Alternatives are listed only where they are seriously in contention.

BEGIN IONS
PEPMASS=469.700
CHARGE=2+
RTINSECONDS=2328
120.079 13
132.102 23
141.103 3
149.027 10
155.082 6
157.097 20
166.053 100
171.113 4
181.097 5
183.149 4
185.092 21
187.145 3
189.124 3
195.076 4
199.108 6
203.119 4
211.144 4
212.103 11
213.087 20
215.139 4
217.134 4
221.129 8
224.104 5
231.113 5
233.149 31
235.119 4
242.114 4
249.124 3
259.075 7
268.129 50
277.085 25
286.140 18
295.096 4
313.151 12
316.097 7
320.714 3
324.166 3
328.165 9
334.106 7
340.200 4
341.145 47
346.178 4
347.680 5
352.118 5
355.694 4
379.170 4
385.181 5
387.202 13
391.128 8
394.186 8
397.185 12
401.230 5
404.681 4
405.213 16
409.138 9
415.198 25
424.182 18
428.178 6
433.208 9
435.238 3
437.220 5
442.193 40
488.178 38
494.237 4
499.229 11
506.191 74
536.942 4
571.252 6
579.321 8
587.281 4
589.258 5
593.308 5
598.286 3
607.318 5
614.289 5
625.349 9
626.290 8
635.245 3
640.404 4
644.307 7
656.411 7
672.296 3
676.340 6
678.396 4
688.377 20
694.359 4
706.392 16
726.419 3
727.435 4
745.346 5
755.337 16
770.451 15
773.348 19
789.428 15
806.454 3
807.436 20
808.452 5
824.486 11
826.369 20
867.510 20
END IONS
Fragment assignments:
- 120.079: imm(F)
- 155.082: internal-PG
- 157.097: a2
- 166.053: y1
- 171.113: internal-PT-CO
- 181.097: internal-PT-H2O
- 185.092: b2
- 199.108: internal-PT
- 212.103: internal-PGG
- 221.129: internal-TF-CO
- 231.113: internal-TF-H2O
- 249.124: internal-TF
- 268.129: b3-H2O
- 277.085: y2-H2O
- 286.140: b3
- 295.096: y2
- 328.165: internal-PTF-H2O
- 334.106: y3-H2O
- 341.145: internal-PGGE
- 346.178: internal-PTF
- 352.118: y3
- 391.128: y4-H2O
- 405.213: a4
- 409.138: y4
- 415.198: b4-H2O
- 433.208: b4
- 442.193: y5-CH4SO
- 488.178: y5-H2O
- 506.191: y5
- 587.281: b6
- 589.258: y6-CH4SO
- 626.290: b7-H2O
- 635.245: y6-H2O
- 644.307: b7
- 755.337: b8-H2O
- 773.348: b8
Assignment: SPTFPGGEM[+15.9949] - secure, 99%
Modified residues: oxidation on M9
Theoretical neutral mass: 937.3851 Da
Backbone bonds with an ion: 7 of 8
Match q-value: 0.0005
From protein: Neurabin-2 (PPP1R9B, Q96SB3)
Taxon: Homo sapiens
Measured neutral mass: 937.385 Da
Residues whose order the peaks leave open: S1-P2

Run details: Organism of origin: Homo sapiens. Sample conditions: strain: C1R.B*07:02; material: B-lymphoblastoid cells; genotype: transfected with HLA-B*07:02; treatment: uninfected; extract: HLA class I peptides immunopurified with W6/32 antibody; fraction: pool 5. The peptides were measured without protease digestion. The instrument used was Q Exactive.